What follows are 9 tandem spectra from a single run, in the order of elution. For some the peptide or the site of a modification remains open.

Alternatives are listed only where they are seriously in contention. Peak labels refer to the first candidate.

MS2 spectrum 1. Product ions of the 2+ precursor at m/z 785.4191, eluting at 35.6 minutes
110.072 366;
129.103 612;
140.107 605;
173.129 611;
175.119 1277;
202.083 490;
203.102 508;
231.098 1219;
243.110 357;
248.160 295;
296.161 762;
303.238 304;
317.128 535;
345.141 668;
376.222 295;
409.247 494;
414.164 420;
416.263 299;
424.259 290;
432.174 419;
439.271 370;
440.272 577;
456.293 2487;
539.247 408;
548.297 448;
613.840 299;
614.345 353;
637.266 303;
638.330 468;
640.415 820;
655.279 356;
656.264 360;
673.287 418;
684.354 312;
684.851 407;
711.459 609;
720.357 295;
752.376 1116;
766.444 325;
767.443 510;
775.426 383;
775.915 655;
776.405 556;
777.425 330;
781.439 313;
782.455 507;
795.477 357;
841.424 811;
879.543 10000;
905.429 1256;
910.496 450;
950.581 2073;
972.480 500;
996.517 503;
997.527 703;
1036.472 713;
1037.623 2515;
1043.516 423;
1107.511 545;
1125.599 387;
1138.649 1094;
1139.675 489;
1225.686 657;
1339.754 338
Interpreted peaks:
y(1)+: 175.119
int(NS): 202.083
a(2)+: 203.102
b(2)+: 231.098
b(3)+: 345.141
b(4)-H2O+: 414.164
int(PAAK(+56.03)): 424.259
b(4)+: 432.174
y(3)-NH3+: 439.271
y(7)++: 440.272
y(3)+: 456.293
y(4)+: 640.415
b(7)-H2O+: 673.287
y(5)+: 711.459
p-H2O++: 776.405
y(7)+: 879.543
y(8)+: 950.581
y(11)+: 1225.686
Assignment: TENSTSAPAAK(+56.03)PK(+56.03)R, probability 0.90
Theoretical neutral mass: 1568.8158 Da
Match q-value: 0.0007
Measured neutral mass: 1568.824 Da

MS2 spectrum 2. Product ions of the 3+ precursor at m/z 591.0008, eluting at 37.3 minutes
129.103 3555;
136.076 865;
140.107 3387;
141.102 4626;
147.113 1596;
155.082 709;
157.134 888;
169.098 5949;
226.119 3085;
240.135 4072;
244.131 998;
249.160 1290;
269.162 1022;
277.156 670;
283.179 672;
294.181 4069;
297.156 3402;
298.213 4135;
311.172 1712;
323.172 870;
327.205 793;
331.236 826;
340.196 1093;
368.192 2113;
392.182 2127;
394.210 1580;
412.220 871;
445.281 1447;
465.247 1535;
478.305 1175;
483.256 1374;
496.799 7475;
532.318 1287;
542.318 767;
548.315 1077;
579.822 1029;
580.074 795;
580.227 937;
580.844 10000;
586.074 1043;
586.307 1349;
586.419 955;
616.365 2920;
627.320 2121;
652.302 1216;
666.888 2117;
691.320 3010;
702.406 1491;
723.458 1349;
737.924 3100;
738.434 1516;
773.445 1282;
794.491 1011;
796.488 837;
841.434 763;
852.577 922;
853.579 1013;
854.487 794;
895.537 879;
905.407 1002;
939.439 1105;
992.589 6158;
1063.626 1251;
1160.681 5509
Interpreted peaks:
y(1)-H2O+: 129.103
int(AP-CO): 141.102
y(1)+: 147.113
int(AP): 169.098
b(3)+: 226.119
int(APA): 240.135
int(AAT): 244.131
a(4)+: 269.162
b(4)+: 297.156
int(APAA): 311.172
y(2)+: 331.236
a(5)+: 340.196
b(5)+: 368.192
int(PAAAT): 412.220
int(PAAATA): 483.256
y(8)++: 496.799
y(9)++: 532.318
y(16)+++: 548.315
y(10)++: 580.844
y(11)++: 616.365
y(12)++: 666.888
y(13)++: 702.406
y(5)+: 723.458
y(14)++: 737.924
y(15)++: 773.445
y(6)+: 794.491
y(7)+: 895.537
y(8)+: 992.589
y(9)+: 1063.626
y(10)+: 1160.681
Assignment: GAPAAATAPAPTAHK(+56.03)AK(+56.03)K, probability 0.85
Theoretical neutral mass: 1769.9788 Da
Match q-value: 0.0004
Measured neutral mass: 1769.981 Da

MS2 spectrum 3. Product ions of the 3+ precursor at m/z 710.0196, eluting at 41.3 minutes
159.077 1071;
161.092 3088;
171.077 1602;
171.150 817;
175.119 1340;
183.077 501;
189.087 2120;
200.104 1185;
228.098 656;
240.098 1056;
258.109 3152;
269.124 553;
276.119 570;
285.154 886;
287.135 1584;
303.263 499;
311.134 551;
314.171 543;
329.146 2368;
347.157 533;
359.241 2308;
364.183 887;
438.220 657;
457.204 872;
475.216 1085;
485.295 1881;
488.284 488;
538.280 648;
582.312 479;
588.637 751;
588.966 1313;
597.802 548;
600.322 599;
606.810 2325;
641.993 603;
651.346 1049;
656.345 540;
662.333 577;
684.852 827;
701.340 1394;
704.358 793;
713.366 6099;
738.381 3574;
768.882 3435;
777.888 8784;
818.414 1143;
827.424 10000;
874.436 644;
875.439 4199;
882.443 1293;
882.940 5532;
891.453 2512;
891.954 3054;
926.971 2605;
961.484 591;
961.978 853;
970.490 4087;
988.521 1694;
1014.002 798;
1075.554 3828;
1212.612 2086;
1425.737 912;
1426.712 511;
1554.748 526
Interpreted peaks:
int(SA): 159.077
a(2)+: 161.092
b(2)-H2O+: 171.077
y(1)+: 175.119
b(2)+: 189.087
int(AQ): 200.104
b(3)-H2O+: 258.109
int(SAQ-H2O): 269.124
b(3)+: 276.119
int(SAQ): 287.135
int(EK(+56.03)): 314.171
b(4)-H2O+: 329.146
b(4)+: 347.157
y(2)+: 359.241
y(6)++: 438.220
b(5)-H2O+: 457.204
b(5)+: 475.216
y(3)+: 488.284
y(8)++: 538.280
y(9)-H2O++: 597.802
y(9)++: 606.810
y(4)+: 651.346
y(10)++: 656.345
y(11)++: 684.852
y(12)-H2O++: 704.358
y(12)++: 713.366
y(5)+: 738.381
y(13)-H2O++: 768.882
y(13)++: 777.888
y(14)-H2O++: 818.414
y(14)++: 827.424
y(6)+: 875.439
y(15)-H2O++: 882.443
y(15)-NH3++: 882.940
y(15)++: 891.453
y(15)++ iso1: 891.954
y(16)++: 926.971
y(17)-H2O++: 961.484
y(17)-NH3++: 961.978
y(17)++: 970.490
y(7)+: 988.521
y(18)++: 1014.002
y(8)+: 1075.554
y(9)+: 1212.612
y(12)+: 1425.737
Assignment: TSSAQVEGGVHSLHSYEK(+56.03)R, probability 0.90
Theoretical neutral mass: 2127.0345 Da
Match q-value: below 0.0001
Measured neutral mass: 2127.037 Da

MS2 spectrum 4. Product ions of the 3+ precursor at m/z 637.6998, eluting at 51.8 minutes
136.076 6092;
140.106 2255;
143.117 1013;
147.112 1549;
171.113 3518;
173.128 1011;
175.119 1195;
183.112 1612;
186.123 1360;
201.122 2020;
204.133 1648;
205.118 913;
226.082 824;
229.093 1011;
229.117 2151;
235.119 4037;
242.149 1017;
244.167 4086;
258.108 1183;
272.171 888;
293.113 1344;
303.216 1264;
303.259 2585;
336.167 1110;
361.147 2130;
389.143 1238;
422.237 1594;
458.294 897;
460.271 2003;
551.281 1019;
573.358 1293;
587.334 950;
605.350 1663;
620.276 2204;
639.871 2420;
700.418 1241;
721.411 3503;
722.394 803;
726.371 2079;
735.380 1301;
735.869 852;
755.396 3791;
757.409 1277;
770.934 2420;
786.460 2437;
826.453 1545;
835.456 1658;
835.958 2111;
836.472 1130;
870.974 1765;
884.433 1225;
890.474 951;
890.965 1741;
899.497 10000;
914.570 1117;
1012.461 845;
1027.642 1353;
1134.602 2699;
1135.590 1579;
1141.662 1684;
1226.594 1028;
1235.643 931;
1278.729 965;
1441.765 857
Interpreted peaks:
imm. Y: 136.076
a(2)+: 143.117
y(1)+: 147.112
b(2)+: 171.113
int(EV-CO): 201.122
int(EV): 229.117
b(3)+: 242.149
int(GAE): 258.108
y(3)+: 460.271
y(4)+: 573.358
y(10)++: 639.871
y(11)++: 721.411
y(12)++: 770.934
y(6)+: 786.460
y(13)-H2O++: 826.453
y(13)++: 835.456
y(13)++ iso1: 835.958
y(14)++: 870.974
b(8)+: 884.433
y(15)-H2O++: 890.474
y(15)-NH3++: 890.965
y(15)++: 899.497
y(7)+: 914.570
y(8)+: 1027.642
y(10)+: 1278.729
Assignment: IGAEVYHNLKNVIK(+56.03)EK, probability 0.75 or IGAEVYHNLKNVIKEK(+56.03), probability 0.15
Too few site-determining ions to place the modification firmly.
Measured neutral mass: 1910.078 Da

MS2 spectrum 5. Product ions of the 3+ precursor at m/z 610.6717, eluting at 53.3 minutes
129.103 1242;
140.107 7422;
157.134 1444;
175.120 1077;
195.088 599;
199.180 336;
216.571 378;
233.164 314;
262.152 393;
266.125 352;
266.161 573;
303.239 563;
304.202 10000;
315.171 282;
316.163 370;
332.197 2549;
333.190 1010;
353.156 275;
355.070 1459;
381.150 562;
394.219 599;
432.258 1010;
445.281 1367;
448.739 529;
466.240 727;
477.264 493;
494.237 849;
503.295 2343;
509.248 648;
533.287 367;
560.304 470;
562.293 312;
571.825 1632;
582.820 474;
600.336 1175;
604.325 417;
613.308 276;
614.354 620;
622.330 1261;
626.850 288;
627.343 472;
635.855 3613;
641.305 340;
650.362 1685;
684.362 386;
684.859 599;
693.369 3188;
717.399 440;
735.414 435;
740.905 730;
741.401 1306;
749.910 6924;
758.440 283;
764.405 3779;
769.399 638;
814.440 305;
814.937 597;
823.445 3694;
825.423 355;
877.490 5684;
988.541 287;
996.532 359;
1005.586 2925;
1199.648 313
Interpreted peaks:
a(1)+: 157.134
y(1)+: 175.120
int(GH): 195.088
y(2)+: 262.152
int(AGH): 266.125
int(HK): 266.161
a(2)+: 304.202
b(2)-NH3+: 315.171
y(3)-NH3+: 316.163
b(2)+: 332.197
y(3)+: 333.190
int(DAGH): 381.150
int(AGHK): 394.219
y(4)+: 432.258
b(3)+: 445.281
b(8)++: 477.264
y(5)+: 503.295
b(4)+: 560.304
y(10)++: 571.825
y(11)++: 600.336
y(12)-H2O++: 626.850
y(12)-NH3++: 627.343
y(12)++: 635.855
y(6)+: 650.362
y(13)-H2O++: 684.362
y(13)-NH3++: 684.859
y(13)++: 693.369
b(13)-NH3++: 740.905
y(14)-NH3++: 741.401
y(14)++: 749.910
y(7)+: 764.405
y(15)-H2O++: 814.440
y(15)-NH3++: 814.937
y(15)++: 823.445
b(7)+: 825.423
y(8)+: 877.490
y(9)+: 1005.586
Assignment: K(+56.03)FLDAGHKLNFAVASR, probability 0.90
Theoretical neutral mass: 1828.9948 Da
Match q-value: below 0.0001
Measured neutral mass: 1828.993 Da

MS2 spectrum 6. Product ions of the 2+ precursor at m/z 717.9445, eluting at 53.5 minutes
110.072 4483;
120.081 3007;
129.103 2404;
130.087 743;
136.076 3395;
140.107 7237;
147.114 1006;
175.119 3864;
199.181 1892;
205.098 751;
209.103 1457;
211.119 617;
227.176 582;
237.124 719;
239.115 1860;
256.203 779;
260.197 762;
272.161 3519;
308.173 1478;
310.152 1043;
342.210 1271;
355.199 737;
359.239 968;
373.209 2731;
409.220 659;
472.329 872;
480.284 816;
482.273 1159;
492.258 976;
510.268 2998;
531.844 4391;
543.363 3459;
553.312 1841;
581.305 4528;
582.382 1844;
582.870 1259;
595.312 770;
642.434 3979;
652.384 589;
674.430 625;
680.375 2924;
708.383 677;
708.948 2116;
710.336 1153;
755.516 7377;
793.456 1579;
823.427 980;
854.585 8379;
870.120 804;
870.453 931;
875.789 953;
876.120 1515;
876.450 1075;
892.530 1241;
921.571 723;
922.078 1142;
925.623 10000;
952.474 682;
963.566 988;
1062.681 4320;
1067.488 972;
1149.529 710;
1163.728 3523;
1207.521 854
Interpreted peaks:
imm. H: 110.072
y(1)+: 175.119
int(HA): 209.103
int(TH-CO): 211.119
int(TH): 239.115
b(2)+: 272.161
int(HAV): 308.173
int(THA): 310.152
b(3)-H2O+: 355.199
y(2)+: 359.239
b(3)+: 373.209
int(THAV): 409.220
y(3)+: 472.329
a(4)+: 482.273
b(4)-H2O+: 492.258
b(4)+: 510.268
y(9)++: 531.844
y(4)+: 543.363
a(5)+: 553.312
b(5)+: 581.305
y(5)+: 642.434
a(6)+: 652.384
y(11)++: 674.430
b(6)+: 680.375
y(6)+: 755.516
b(7)+: 793.456
y(7)+: 854.585
b(8)+: 892.530
y(8)+: 925.623
b(9)+: 963.566
y(9)+: 1062.681
y(10)+: 1163.728
Assignment: SK(+56.03)THAVLVALK(+56.03)R, probability 0.90
Theoretical neutral mass: 1433.8718 Da
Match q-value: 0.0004
Measured neutral mass: 1433.874 Da

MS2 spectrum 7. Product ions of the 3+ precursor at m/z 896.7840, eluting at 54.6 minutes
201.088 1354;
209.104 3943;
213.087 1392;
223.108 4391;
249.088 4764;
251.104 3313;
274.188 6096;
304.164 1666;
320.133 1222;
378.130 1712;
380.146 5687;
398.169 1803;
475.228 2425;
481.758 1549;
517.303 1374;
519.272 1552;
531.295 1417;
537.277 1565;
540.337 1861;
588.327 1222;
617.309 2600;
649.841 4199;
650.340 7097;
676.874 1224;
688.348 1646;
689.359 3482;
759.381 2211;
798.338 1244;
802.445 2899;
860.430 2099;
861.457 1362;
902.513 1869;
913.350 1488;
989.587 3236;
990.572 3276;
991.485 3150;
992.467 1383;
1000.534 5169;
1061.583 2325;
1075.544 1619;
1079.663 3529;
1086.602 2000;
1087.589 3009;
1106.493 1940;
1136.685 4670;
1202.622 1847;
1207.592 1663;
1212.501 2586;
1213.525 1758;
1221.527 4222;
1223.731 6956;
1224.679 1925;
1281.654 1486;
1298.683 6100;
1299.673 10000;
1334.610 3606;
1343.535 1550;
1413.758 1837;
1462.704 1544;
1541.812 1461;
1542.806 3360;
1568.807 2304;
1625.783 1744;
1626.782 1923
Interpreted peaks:
b(2)+: 209.104
y(2)+: 274.188
b(3)-H2O+: 320.133
b(9)++: 481.758
b(5)-H2O+: 519.272
b(10)++: 531.295
b(5)+: 537.277
y(5)+: 617.309
b(12)++: 676.874
y(6)+: 688.348
y(7)+: 759.381
y(8)+: 860.430
y(9)+: 991.485
b(10)+: 1061.583
y(19)++: 1075.544
y(10)+: 1106.493
y(11)+: 1221.527
y(12)+: 1334.610
y(13)+: 1462.704
y(14)+: 1625.783
y(14)+ iso1: 1626.782
Assignment: HAEKAPTNIVYKIDDMTAAPMDVR picked at isotope +2, probability 0.99
Theoretical neutral mass: 2685.3255 Da
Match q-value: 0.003
Measured neutral mass: 2687.330 Da (M+2 peak)

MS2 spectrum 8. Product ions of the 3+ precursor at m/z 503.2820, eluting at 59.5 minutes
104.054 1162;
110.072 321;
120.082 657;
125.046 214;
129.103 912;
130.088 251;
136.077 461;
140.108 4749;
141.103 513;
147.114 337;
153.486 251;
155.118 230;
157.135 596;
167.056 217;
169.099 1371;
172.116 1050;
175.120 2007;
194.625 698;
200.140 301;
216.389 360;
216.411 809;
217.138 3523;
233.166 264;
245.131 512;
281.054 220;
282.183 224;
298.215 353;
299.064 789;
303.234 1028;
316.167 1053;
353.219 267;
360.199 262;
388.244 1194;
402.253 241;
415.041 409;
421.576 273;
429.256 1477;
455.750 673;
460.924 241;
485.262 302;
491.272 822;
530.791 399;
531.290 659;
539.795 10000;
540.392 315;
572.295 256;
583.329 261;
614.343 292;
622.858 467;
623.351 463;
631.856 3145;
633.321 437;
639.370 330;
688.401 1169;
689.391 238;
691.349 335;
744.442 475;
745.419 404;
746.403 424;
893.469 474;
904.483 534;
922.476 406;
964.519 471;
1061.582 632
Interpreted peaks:
imm. M: 104.054
imm. F: 120.082
int(PA-CO): 141.103
int(PA): 169.099
y(1)+: 175.120
y(3)++: 194.625
a(2)+: 217.138
b(2)+: 245.131
int(K(+56.03)P): 282.183
int(LK(+56.03)): 298.215
int(PAF): 316.167
int(K(+56.03)PA): 353.219
y(9)+++: 360.199
y(3)+: 388.244
y(10)+++: 421.576
b(3)+: 429.256
y(7)++: 455.750
y(4)-H2O+: 485.262
y(8)++: 491.272
y(9)-H2O++: 530.791
y(9)-H2O++ iso1: 531.290
y(9)++: 539.795
y(10)-H2O++: 622.858
y(10)-NH3++: 623.351
y(10)++: 631.856
y(5)-NH3+: 633.321
y(11)++: 688.401
int(PAFIFD): 691.349
y(6)-H2O+: 745.419
y(6)-NH3+: 746.403
y(7)-NH3+: 893.469
Assignment: MLK(+56.03)PAFIFDGRR picked at isotope +1, probability 0.90
Theoretical neutral mass: 1505.8177 Da
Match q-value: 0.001
Measured neutral mass: 1506.824 Da (M+1 peak)

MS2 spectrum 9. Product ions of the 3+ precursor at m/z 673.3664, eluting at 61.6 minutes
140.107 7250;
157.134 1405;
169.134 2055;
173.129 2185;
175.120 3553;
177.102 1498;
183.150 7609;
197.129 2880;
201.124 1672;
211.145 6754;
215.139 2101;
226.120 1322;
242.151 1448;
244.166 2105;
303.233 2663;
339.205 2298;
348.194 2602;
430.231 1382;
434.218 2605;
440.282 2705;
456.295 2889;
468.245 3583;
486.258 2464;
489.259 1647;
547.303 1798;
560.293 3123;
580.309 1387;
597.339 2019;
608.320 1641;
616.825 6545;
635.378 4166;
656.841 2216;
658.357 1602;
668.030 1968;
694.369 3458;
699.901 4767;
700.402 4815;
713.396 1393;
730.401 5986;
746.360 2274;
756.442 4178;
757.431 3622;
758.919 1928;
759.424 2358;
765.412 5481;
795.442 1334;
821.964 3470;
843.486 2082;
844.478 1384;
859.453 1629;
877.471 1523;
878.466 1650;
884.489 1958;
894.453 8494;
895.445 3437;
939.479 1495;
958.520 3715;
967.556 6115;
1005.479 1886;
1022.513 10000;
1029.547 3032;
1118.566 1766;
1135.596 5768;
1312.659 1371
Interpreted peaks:
y(1)+: 175.120
y(4)+: 489.259
y(5)+: 560.293
y(7)+: 730.401
y(14)++: 758.919
y(14)++ iso1: 759.424
y(8)+: 843.486
y(9)+: 958.520
y(10)+: 1029.547
Assignment: SDK(+56.03)LPYKVADIGLAAWGR picked at isotope +2, probability 0.35
Measured neutral mass: 2017.077 Da (M+2 peak)

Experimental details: Species of origin: Homo sapiens. Sample details: strain: U2OS; material: cells (histone gel bands from total extract). Enzymatic digestion was performed using trypsin. Note that the data were acquired on Q Exactive HF with HCD fragmentation.